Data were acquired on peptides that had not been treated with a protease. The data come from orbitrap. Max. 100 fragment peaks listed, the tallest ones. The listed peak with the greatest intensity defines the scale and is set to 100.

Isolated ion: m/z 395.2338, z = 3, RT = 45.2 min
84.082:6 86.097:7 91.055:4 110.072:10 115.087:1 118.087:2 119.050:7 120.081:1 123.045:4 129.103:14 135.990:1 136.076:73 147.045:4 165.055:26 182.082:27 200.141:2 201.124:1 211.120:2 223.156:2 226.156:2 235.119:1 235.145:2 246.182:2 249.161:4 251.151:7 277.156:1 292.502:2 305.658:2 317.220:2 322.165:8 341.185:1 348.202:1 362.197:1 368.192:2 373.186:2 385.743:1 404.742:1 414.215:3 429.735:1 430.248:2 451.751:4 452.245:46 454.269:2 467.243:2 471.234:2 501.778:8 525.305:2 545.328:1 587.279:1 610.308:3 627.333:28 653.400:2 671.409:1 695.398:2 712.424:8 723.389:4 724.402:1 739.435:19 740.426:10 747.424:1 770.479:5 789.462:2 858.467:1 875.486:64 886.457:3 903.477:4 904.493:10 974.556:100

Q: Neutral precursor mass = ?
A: 1182.680 Da, obtained as 3 × (m/z − 1.00728).

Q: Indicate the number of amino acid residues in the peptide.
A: It contains 10 residues.

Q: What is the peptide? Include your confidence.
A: YLHPKDIAKV
P(correct): 99%
Also possible: none

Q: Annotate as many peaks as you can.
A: 118.087 -> y1+ | 246.182 -> y2+ | 317.220 -> y3+ | 545.328 -> y5+ | 770.479 -> y7+ | 385.743 -> y7++ | 454.269 -> y8++ | 277.156 -> b2+ | 414.215 -> b3+ | 249.161 -> a2+ | 84.082 -> imm. K-NH3 | 86.097 -> imm. L/I | 110.072 -> imm. H | 136.076 -> imm. Y

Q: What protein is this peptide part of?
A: Basic helix-loop-helix ARNT-like protein 1 (BMAL1, O00327), residues 195 to 204.